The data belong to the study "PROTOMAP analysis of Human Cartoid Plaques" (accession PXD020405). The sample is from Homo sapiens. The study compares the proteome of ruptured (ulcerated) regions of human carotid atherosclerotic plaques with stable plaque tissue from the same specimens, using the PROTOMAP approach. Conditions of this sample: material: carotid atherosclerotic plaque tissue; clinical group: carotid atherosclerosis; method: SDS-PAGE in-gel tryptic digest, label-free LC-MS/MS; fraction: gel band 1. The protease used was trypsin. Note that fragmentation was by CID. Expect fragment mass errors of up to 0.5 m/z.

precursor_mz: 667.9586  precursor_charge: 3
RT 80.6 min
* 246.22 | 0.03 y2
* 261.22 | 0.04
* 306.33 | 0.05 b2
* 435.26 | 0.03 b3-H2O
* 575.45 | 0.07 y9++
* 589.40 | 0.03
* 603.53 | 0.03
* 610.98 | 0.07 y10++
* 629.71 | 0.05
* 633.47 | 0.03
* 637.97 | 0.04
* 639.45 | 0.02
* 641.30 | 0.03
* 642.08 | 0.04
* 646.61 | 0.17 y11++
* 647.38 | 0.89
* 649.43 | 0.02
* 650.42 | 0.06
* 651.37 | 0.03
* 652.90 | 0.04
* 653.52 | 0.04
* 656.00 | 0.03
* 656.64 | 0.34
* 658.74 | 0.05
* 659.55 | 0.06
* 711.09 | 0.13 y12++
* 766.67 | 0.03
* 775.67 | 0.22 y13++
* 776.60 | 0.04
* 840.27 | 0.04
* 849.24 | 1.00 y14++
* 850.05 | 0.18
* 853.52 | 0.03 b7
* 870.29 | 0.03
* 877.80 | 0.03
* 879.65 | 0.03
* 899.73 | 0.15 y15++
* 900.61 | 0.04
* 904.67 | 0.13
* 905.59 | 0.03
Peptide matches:
#1 (cam)-FTFEEAAKEC(cam)ENQDAR [85%]
#2 none of these [15%]
Modified residues: carbamidomethylation on the N-terminus and carbamidomethylation on C10 | Calculated mass: 2000.8534 Da | Intensity explained: 44% | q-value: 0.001 | Source protein: Versican core protein (VCAN, P13611) | Protein's organism: Homo sapiens | Neutral mass: 2000.854 Da | Order not shown by the fragments: K8-D14, A15-R16